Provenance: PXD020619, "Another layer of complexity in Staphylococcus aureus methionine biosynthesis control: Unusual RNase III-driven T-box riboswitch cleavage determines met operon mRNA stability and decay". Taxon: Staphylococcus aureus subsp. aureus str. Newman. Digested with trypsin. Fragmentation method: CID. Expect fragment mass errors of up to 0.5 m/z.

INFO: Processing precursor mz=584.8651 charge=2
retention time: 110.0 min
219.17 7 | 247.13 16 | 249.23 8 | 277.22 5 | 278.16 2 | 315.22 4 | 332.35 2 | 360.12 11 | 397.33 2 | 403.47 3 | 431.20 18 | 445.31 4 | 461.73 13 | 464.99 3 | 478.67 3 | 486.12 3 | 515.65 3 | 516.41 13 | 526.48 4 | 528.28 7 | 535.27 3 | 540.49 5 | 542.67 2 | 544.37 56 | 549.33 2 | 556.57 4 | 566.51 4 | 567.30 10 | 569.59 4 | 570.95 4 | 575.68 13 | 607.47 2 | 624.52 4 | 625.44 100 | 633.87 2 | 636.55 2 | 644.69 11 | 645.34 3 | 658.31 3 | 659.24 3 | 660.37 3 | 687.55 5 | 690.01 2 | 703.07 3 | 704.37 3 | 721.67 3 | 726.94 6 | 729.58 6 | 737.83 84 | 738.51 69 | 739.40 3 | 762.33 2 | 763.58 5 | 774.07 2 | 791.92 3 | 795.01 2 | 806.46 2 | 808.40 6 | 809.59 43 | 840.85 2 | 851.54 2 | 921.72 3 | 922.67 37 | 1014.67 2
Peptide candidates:
1) VFIALPPLYK[Label:13C(6)15N(2)] (confident)
PTMs: a heavy SILAC label on K10; Molecular formula: C54[13C]6H93N9[15N]2O12; Intensity explained: 62%; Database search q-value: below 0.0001; Precursor neutral mass: 1167.716 Da; Stretches of unproven order: V1-F2, P7-L8
Peaks accounted for:
219.17 7 <a(2)> | 247.13 16 <b(2)> | 249.23 8 <?> | 277.22 5 <?> | 278.16 2 <?> | 315.22 4 <?> | 332.35 2 <a(3)> | 360.12 11 <b(3)> | 397.33 2 <?> | 403.47 3 <?> | 431.20 18 <y(3) or b(4)> | 445.31 4 <?> | 461.73 13 <y(8)++> | 464.99 3 <?> | 478.67 3 <?> | 486.12 3 <?> | 515.65 3 <?> | 516.41 13 <a(5)> | 526.48 4 <?> | 528.28 7 <y(4)> | 535.27 3 <?> | 540.49 5 <?> | 542.67 2 <?> | 544.37 56 <b(5)> | 549.33 2 <?> | 556.57 4 <?> | 566.51 4 <?> | 567.30 10 <?> | 569.59 4 <?> | 570.95 4 <?> | 575.68 13 <parent-H2O++> | 607.47 2 <?> | 624.52 4 <?> | 625.44 100 <y(5)> | 633.87 2 <?> | 636.55 2 <?> | 644.69 11 <?> | 645.34 3 <?> | 658.31 3 <?> | 659.24 3 <?> | 660.37 3 <?> | 687.55 5 <?> | 690.01 2 <?> | 703.07 3 <?> | 704.37 3 <?> | 721.67 3 <?> | 726.94 6 <?> | 729.58 6 <?> | 737.83 84 <?> | 738.51 69 <y(6)> | 739.40 3 <y(6) M+1> | 762.33 2 <?> | 763.58 5 <?> | 774.07 2 <?> | 791.92 3 <?> | 795.01 2 <?> | 806.46 2 <?> | 808.40 6 <?> | 809.59 43 <y(7)> | 840.85 2 <?> | 851.54 2 <b(8)> | 921.72 3 <?> | 922.67 37 <y(8)> | 1014.67 2 <b(9)>